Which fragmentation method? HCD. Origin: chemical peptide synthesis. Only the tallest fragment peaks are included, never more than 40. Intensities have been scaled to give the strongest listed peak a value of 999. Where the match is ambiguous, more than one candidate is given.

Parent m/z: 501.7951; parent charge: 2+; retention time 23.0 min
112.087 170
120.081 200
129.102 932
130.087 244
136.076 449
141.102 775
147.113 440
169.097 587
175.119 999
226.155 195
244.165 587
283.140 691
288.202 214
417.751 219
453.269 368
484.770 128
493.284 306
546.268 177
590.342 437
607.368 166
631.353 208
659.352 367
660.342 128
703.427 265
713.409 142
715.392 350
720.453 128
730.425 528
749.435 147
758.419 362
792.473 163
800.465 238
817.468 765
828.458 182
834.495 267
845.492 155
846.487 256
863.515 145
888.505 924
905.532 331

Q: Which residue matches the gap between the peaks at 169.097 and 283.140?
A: A gap of 114.043 fits asparagine (N), residue mass 114.043.

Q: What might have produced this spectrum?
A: PANLYRIR (prob. 99%)

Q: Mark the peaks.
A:
mz,ion
112.087,Imm-R-NH3
136.076,Imm-Y
141.102,a2+
169.097,b2+
175.119,y1+
283.140,b3+
288.202,y2+
417.751,y6++
453.269,y7++
493.284,precursor-NH3++
590.342,y4-NH3+
607.368,y4+
703.427,y5-NH3+
715.392,b6+
720.453,y5+
817.468,y6-NH3+
834.495,y6+
888.505,y7-NH3+
905.532,y7+

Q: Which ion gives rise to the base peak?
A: m/z 175.119 is y1+: the last residue (R), charge 1+.

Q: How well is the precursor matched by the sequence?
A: Computed m/z 501.7958, giving -1.4 ppm error.

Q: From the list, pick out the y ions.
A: y1, y2, y4, y5, y6 and y7.

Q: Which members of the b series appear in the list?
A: b2, b3 and b6.